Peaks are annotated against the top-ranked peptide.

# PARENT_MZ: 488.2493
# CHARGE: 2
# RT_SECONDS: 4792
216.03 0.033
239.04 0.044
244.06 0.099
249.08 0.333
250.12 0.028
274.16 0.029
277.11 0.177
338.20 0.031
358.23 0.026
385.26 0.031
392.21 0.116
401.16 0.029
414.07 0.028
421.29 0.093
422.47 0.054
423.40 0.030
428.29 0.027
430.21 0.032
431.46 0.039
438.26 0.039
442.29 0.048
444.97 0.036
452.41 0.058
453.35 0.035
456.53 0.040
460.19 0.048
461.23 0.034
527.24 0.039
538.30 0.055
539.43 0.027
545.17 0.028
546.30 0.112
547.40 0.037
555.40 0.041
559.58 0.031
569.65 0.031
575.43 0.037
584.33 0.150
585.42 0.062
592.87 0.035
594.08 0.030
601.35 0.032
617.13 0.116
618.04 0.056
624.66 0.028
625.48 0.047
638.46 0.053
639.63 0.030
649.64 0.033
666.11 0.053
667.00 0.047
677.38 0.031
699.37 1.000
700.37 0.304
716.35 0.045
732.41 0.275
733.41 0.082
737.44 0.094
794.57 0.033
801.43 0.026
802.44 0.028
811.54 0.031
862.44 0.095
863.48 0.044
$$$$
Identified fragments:
- a2+, 249.08
- y2+, 274.16
- b2+, 277.11
- b3+, 392.21
- y3+, 421.29
- b4+, 555.40
- y4+, 584.33
- y4+ M+1, 585.42
- y5+, 699.37
- y5+ M+1, 700.37
- b6+, 801.43
- y6+, 862.44
- y6+ M+1, 863.48
Peptide: LYDYFVR (99%)
PTMs: none; Monoisotopic mass: 974.4862 Da; Share of listed intensity explained: 50%; Stretches of unproven order: none

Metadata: Experimental condition: organism: Lotmaria passim; material: extracellular polymeric substances with extracellular vesicles from promastigotes; time: late-log phase; extract: 100,000 x g ultracentrifugation pellet, in-gel trypsin digest. The digest was prepared with trypsin. Precursors were fragmented using CID; instrument: LTQ Orbitrap Velos. Fragment m/z values are accurate only to about 0.5.